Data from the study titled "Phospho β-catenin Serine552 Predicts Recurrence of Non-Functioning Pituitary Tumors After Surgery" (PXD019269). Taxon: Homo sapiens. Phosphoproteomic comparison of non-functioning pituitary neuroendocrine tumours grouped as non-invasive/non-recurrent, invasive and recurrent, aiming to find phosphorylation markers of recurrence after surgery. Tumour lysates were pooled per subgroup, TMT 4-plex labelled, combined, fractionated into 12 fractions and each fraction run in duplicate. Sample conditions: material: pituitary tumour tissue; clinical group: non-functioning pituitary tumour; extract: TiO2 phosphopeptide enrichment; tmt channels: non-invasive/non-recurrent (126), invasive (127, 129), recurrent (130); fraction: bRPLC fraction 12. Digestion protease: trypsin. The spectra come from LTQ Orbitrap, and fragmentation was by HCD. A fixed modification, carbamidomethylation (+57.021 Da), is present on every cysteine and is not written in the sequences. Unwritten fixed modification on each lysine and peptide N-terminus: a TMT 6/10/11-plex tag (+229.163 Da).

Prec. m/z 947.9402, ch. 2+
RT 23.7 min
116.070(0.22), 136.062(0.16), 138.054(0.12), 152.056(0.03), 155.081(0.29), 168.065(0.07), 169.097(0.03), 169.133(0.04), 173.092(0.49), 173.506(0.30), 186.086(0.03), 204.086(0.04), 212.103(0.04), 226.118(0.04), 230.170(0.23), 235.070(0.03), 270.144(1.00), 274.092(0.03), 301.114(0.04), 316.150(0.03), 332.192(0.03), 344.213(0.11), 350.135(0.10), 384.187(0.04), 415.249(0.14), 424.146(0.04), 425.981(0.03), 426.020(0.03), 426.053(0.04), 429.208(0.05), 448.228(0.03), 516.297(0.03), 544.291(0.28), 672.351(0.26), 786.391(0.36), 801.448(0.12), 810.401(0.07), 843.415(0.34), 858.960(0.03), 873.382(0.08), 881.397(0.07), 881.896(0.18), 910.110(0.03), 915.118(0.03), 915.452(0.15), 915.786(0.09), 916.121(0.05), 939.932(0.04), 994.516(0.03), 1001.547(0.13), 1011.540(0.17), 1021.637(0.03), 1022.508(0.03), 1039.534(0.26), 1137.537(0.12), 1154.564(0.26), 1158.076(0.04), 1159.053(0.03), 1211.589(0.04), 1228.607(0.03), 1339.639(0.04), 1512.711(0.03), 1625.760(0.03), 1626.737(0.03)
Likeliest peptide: NAEQNGPVDGQGDNPGP
ID confidence: almost certain
Mods: only the fixed ones
Elemental formula: C74[13C]4H120N23[15N]O31
Calculated monoisotopic mass: 1893.8656 Da
Precursor mass error: +0.1 ppm
Bonds covered: 14 of 16
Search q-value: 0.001
From protein: Heat shock 70 kDa protein 4 (HSPA4, P34932)
Taxon: Homo sapiens
Precursor neutral mass: 1893.866 Da
Peptide ends: one end was not made by the enzyme
Order taken from the database: P7-V8, G12-D13
Identified fragments: 116.07 y1 | 173.09 y2 | 270.14 y3 | 384.19 y4 | 344.21 b1 | 415.25 b2 | 544.29 b3 | 672.35 b4 | 786.39 b5 | 843.42 b6 | 1039.53 b8 | 1154.56 b9 | 1211.59 b10 | 1339.64 b11 | 155.08 y2-18 | 1022.51 b8-17 | 1137.54 b9-17 | 516.30 a3 | 1011.54 a8 | 186.09 GQ internal | 212.10 NP internal | 301.11 DGQ internal | 230.17 tag ion